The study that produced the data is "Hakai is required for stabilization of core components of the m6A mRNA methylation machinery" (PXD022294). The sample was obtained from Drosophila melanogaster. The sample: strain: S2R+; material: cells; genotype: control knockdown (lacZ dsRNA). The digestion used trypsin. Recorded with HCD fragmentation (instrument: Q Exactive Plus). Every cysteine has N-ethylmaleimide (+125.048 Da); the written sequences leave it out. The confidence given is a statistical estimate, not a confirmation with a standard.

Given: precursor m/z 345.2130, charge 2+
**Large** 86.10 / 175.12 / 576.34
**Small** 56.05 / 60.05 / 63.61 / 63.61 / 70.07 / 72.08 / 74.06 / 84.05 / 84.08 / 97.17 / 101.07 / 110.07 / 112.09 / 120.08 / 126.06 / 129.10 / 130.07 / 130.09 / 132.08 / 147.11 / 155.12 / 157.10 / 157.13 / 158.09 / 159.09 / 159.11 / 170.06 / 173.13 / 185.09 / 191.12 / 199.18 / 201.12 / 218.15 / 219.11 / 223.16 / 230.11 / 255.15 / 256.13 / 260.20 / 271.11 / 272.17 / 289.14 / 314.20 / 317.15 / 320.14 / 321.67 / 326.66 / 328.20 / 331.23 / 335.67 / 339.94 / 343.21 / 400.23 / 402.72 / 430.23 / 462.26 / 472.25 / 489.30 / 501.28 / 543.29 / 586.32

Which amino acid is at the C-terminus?
K, that is, lysine.

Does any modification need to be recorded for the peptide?
No modification to report.

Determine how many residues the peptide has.
Number of residues: 7.

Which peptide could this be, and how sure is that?
LSSAAIK
Match confidence: high

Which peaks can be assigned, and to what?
{"60.05": "Imm-S", "84.08": "Imm-K-NH3", "86.10": "Imm-L/I", "129.10": "y1-H2O", "130.09": "y1-NH3", "147.11": "y1", "173.13": "a2", "201.12": "b2", "230.11": "internal SAA", "260.20": "y2", "317.15": "internal SSAA", "331.23": "y3", "430.23": "b5", "489.30": "y5", "576.34": "y6"}

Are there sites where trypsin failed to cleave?
None present.